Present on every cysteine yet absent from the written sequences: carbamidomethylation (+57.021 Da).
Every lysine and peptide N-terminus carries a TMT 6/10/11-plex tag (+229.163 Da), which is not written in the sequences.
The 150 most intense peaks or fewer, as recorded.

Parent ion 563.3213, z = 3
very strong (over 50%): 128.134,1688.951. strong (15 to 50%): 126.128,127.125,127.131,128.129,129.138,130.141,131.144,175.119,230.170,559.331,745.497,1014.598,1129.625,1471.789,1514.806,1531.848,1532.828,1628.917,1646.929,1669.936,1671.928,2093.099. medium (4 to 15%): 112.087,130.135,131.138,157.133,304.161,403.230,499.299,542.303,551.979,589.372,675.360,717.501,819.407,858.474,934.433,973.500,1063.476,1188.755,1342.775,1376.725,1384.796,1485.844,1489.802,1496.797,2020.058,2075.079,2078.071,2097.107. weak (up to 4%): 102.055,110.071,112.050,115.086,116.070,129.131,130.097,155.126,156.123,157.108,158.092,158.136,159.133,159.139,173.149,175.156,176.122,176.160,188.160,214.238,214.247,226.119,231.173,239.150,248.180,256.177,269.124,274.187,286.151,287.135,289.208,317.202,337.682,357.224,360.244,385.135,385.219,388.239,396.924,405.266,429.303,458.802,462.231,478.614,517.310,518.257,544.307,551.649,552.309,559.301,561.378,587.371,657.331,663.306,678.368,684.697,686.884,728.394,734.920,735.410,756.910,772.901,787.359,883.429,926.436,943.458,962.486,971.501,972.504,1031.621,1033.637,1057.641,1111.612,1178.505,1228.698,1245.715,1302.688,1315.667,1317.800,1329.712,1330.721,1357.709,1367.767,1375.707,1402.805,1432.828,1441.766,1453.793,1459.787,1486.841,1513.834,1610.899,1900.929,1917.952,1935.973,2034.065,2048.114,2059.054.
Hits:
  SAKPGDDVRER (confident, 99%)
Mods: only the fixed ones | Chemical formula: C65[13C]8H124N20[15N]2O23 | Calculated monoisotopic mass: 1686.9419 Da | Precursor error: +0.1 ppm | Share of listed intensity explained: 46% | Cleavages seen: 8 of 10 | From protein: Succinyl-CoA:3-ketoacid coenzyme A transferase 1, mitochondrial (OXCT1, P55809) | Location: 294-304
Labelled peaks: y1 = 175.12; y2 = 304.16; y4 = 559.33; y5 2+ = 337.68; y8 = 943.46; b1 = 317.20; b2 = 388.24; b3 = 745.50; b6 = 1014.60; b7 = 1129.63; b8 = 1228.70; b9 = 1384.80; b10 = 1513.83; y1-H2O = 157.11; y1-NH3 = 158.09; y2-H2O = 286.15; y2-NH3 = 287.14; y4-NH3 = 542.30; y5-NH3 = 657.33; y8-NH3 = 926.44; b7-H2O = 1111.61; b9-NH3 = 1367.77; b10-NH3 = 1496.80; a1 = 289.21; a2 = 360.24; a3 = 717.50; a10 = 1485.84; internal-PGDD = 385.14; internal-VRE = 385.22; imm E = 102.06; imm R-NH3 = 112.09; tag ion = 230.17; reporter ion = 126.13; reporter ion = 127.13; reporter ion = 127.13; reporter ion = 128.13; reporter ion = 128.13; reporter ion = 129.13; reporter ion = 129.14; reporter ion = 130.14; reporter ion = 130.14; reporter ion = 131.14; reporter ion = 131.14; y1 isotope = 176.12; tag ion isotope = 231.17; a10 isotope = 1486.84

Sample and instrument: Material from Homo sapiens was analysed. Peptides were generated by digestion with trypsin. What were the spectra measured on? Q Exactive HF-X. Fragments with a clear isotope pattern were recalculated as singly charged ions.